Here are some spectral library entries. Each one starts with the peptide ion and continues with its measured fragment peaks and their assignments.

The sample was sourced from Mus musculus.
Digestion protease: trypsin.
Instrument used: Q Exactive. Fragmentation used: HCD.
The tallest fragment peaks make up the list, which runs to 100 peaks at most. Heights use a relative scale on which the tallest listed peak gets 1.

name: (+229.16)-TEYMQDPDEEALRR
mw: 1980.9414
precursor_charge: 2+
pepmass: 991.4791
mz: [101.114, 109.097, 110.825, 110.828, 112.087, 114.103, 115.087, 116.071, 121.526, 134.434, 134.674, 136.076, 151.852, 155.096, 157.109, 157.134, 158.093, 158.118, 173.150, 175.119, 175.156, 176.160, 188.160, 204.052, 213.087, 230.170, 254.162, 259.197, 271.189, 287.192, 303.223, 304.414, 312.119, 313.209, 331.218, 342.128, 359.240, 376.277, 387.216, 432.266, 442.252, 455.310, 460.261, 471.173, 488.283, 493.077, 493.259, 514.214, 515.341, 527.102, 542.208, 562.372, 595.330, 599.315, 617.325, 623.325, 644.383, 713.393, 726.372, 744.339, 751.366, 754.364, 756.405, 765.404, 771.395, 773.427, 774.431, 784.392, 792.177, 794.385, 811.395, 829.406, 854.423, 882.424, 899.439, 905.435, 907.465, 913.426, 925.475, 943.484, 951.458, 952.462, 953.419, 961.457, 967.495, 968.485, 974.028, 979.443, 982.968, 985.508, 996.449, 997.451, 1209.526, 1210.532, 1225.576, 1338.569]
intensity: [0.01, 0.02, 0.02, 0.02, 0.07, 0.02, 0.02, 0.04, 0.01, 0.01, 0.01, 0.01, 0.01, 0.02, 0.04, 0.02, 0.04, 0.02, 0.06, 0.67, 0.02, 0.04, 0.03, 0.02, 0.06, 0.34, 0.02, 0.02, 0.02, 0.02, 0.04, 0.02, 0.02, 0.02, 0.21, 0.02, 0.06, 0.03, 0.02, 0.09, 0.02, 0.03, 0.43, 0.02, 0.03, 0.02, 0.07, 0.02, 0.09, 0.02, 0.06, 0.06, 0.13, 0.16, 0.18, 0.28, 0.06, 0.11, 0.02, 0.02, 0.02, 0.15, 0.07, 0.02, 0.02, 0.07, 0.08, 0.03, 0.02, 0.03, 0.34, 0.39, 0.06, 0.19, 0.02, 0.03, 0.03, 0.11, 0.22, 0.02, 0.02, 0.03, 0.03, 0.07, 0.08, 0.17, 0.02, 0.03, 0.06, 0.29, 0.03, 1.00, 0.06, 0.06, 0.02, 0.03]
ann: [null, null, null, null, "imm(R-NH3)", null, null, null, null, null, null, "imm(Y)", null, null, "y1-H2O", null, "y1-NH3", null, null, "y1", null, null, null, null, "internal-DP", "cleaved tag", null, null, null, null, "a1", null, null, "y2-H2O", "b1", "internal-PDE", null, null, null, "a2", "b2-H2O", null, "b2", "internal-PDEE", null, null, "y8(2+)", null, "y4", null, "internal-PDEEA", null, "a3", null, null, "b3", "y5", null, "a4", null, null, "b4", "y6-NH3", null, null, "y6", null, null, null, null, null, null, "a5", "b5", null, null, null, null, null, null, null, null, null, null, "y8-H2O", "y8-NH3", null, "b6-H2O", "parent-NH3(2+)", "y8", null, "b6", "b8", "b8 isotope", null, "b9"]
Posterior probability: 99%

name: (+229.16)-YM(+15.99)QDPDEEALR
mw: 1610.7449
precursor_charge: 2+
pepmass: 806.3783
mz: [102.055, 110.072, 112.088, 115.087, 116.071, 120.081, 147.113, 157.134, 158.093, 158.118, 173.056, 173.150, 175.119, 176.160, 188.129, 188.160, 195.077, 207.543, 213.087, 219.077, 230.171, 235.119, 236.151, 237.088, 241.082, 245.078, 254.114, 271.177, 288.203, 294.182, 315.178, 330.130, 337.152, 342.130, 342.215, 345.198, 359.241, 365.146, 365.239, 376.276, 390.073, 393.234, 414.223, 425.168, 430.249, 470.272, 471.173, 476.272, 477.158, 478.164, 487.308, 488.281, 494.191, 494.225, 495.194, 505.273, 510.202, 512.237, 523.282, 536.305, 538.215, 542.209, 554.258, 555.241, 571.220, 593.305, 597.264, 599.320, 604.330, 615.273, 617.326, 628.304, 647.374, 680.317, 702.347, 715.341, 719.356, 732.355, 752.662, 756.352, 759.698, 765.386, 768.329, 774.381, 774.883, 783.355, 787.368, 788.362, 791.363, 812.392, 827.389, 829.405, 931.435, 1056.457, 1155.531, 1244.102, 1336.615, 1390.620, 1451.183, 1663.077]
intensity: [0.12, 0.15, 0.05, 0.03, 0.08, 0.02, 0.05, 0.03, 0.11, 0.11, 0.02, 0.03, 0.66, 0.04, 0.03, 0.12, 0.03, 0.02, 0.16, 0.03, 1.00, 0.02, 0.05, 0.03, 0.04, 0.02, 0.31, 0.03, 0.04, 0.15, 0.03, 0.04, 0.02, 0.09, 0.04, 0.08, 0.24, 0.24, 0.50, 0.12, 0.03, 0.23, 0.02, 0.03, 0.03, 0.02, 0.10, 0.10, 0.03, 0.03, 0.03, 0.17, 0.04, 0.31, 0.05, 0.02, 0.03, 0.04, 0.03, 0.03, 0.04, 0.03, 0.20, 0.21, 0.05, 0.03, 0.03, 0.02, 0.16, 0.09, 0.55, 0.03, 0.07, 0.09, 0.03, 0.03, 0.90, 0.04, 0.03, 0.02, 0.02, 0.03, 0.03, 0.25, 0.28, 0.13, 0.03, 0.10, 0.05, 0.03, 0.04, 0.78, 0.15, 0.03, 0.03, 0.03, 0.03, 0.04, 0.03, 0.03]
ann: ["imm(E)", null, "imm(R-NH3)", null, null, null, null, null, "y1-NH3", null, null, null, "y1", null, null, null, null, null, null, null, "cleaved tag", null, null, null, null, null, null, "y2-NH3", "y2", null, null, "internal-EEA", null, "internal-PDE", "y3-NH3", null, "y3", null, "a1", null, null, "b1", null, null, null, "y4-H2O", "internal-PDEE", "b2-CH4SO", null, null, null, "y4", null, null, null, null, null, null, null, null, null, "internal-PDEEA", null, null, null, null, null, "y5-H2O", "b3-CH4SO", null, "y5", null, null, null, null, null, "b4-CH4SO", "y6", null, null, null, null, null, "parent-CH4SO(2+)", "parent-CH4SO(2+) isotope", "b4", null, null, null, null, null, "y7", "b6-CH4SO", null, "y10-CH4SO", null, null, null, null, null]
Posterior probability: 99%